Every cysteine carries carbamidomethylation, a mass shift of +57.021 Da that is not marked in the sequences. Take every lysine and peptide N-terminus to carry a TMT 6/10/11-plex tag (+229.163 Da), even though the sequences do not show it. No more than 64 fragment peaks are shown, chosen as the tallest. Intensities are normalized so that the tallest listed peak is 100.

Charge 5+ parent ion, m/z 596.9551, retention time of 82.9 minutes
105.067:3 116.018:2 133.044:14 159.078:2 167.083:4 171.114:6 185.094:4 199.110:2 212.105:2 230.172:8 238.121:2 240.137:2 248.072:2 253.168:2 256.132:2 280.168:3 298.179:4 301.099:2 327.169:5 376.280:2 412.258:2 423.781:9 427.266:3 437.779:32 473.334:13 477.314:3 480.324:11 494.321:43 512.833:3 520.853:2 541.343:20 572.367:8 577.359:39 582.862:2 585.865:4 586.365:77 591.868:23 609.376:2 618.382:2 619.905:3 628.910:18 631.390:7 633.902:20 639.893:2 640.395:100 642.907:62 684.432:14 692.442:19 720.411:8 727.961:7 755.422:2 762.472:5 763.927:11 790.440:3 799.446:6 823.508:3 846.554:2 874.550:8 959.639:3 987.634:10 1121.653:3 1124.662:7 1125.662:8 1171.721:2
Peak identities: 376.280 is y1 | 473.334 is y2 | 684.432 is y4 | 477.314 is y6²⁺ | 512.833 is y7²⁺ | 541.343 is y8²⁺ | 591.868 is y9²⁺ | 640.395 is y10²⁺ | 427.266 is y10³⁺ | 720.411 is y11²⁺ | 763.927 is y12²⁺ | 799.446 is y13²⁺ | 874.550 is b4 | 437.779 is b4²⁺ | 987.634 is b5 | 494.321 is b5²⁺ | 1171.721 is b7 | 586.365 is b7²⁺ | 642.907 is b8²⁺ | 692.442 is b9²⁺ | 727.961 is b10²⁺ | 823.508 is y5-NH3 | 412.258 is y5-NH3²⁺ | 582.862 is y9-H2O²⁺ | 631.390 is y10-H2O²⁺ | 790.440 is y13-H2O²⁺ | 577.359 is b7-H2O²⁺ | 633.902 is b8-H2O²⁺ | 762.472 is b11-H2O²⁺ | 846.554 is a4 | 959.639 is a5 | 159.078 is internal GT | 167.083 is internal PS-H2O | 171.114 is internal VA | 185.094 is internal PS | 199.110 is internal PT | 212.105 is internal PN | 238.121 is internal PTG-H2O | 248.072 is internal SC | 256.132 is internal PTG | 280.168 is internal IPS-H2O | 298.179 is internal IPS | 327.169 is internal PTGA | 133.044 is imm C(cam) | 230.172 is cleaved tag
Suggested sequence: KGTEIPSLVASCPTGAIRPNPK, probability 0.99
Modified residues: only the fixed ones
Elemental formula: C123[13C]12H229N32[15N]3O37S
Share of listed intensity explained: 87%
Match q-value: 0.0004

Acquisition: The origin of the sample is Desulfitobacterium hafniense DCB-2. Sample conditions: strain: DCB-2; material: cells; extract: OFF-Gel peptide fraction; fraction: 12. The protease here was trypsin. For these measurements the instrument was Orbitrap Fusion Lumos and fragmentation was done by HCD.